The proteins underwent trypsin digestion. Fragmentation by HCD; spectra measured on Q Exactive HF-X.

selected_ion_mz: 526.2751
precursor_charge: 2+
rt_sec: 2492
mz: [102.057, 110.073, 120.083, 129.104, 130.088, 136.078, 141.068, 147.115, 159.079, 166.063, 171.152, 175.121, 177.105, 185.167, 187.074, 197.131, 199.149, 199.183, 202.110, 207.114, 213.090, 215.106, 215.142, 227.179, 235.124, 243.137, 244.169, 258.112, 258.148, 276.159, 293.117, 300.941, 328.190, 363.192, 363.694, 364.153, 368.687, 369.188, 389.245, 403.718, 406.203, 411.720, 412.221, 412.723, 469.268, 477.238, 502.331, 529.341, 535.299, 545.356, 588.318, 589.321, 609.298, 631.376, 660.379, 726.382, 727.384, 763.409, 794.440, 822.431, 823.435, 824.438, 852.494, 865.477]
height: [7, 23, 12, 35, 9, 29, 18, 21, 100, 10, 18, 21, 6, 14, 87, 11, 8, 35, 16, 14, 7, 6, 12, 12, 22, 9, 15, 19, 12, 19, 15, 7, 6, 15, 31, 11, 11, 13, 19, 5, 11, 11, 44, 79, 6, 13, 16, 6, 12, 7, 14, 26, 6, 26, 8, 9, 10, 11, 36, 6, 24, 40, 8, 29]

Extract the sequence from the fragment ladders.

The precursor ion at m/z 526.2751 carries charge 2+, so its neutral mass is 1050.536 Da.

y ions: C-terminus first, starting mass water plus a proton (19.018):
y1 147.115: +128.097 = K
y2 276.159: +129.044 = E
y3 389.245: +113.086 = L/I
y4 502.331: +113.086 = L/I
y5 631.376: +129.045 = E
y6 794.440: +163.064 = Y
y7 865.477: +71.037 = A
Gap between the last y ion and the whole peptide (MH+): 186.07 = a gap, perhaps W, or A + D, or E + G

Series: b; read from: N-terminus; start: a proton (1.007):
b 187.074: +186.067 = a gap, perhaps W, or A + D, or E + G
b 258.112: +71.038 = A

Result: (186.067 Da)AYELLEK, incomplete where a mass is shown. Each L may be isoleucine.

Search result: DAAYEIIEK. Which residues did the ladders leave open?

186.067 = DA (calculated 186.064)
Peptide mass: 1050.523 Da (calculated).

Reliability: 0.99
What each peak is: 102.057 -> immonium E, 129.104 -> y1-H2O+, 130.088 -> y1-NH3+, 136.078 -> immonium Y, 147.115 -> y1+, 159.079 -> a2+, 187.074 -> b2+, 258.112 -> b3+, 258.148 -> y2-H2O+, 276.159 -> y2+, 364.153 -> int. AYE, 389.245 -> y3+, 406.203 -> int. YEI, 477.238 -> int. AYEI, 502.331 -> y4+, 631.376 -> y5+, 794.440 -> y6+, 865.477 -> y7+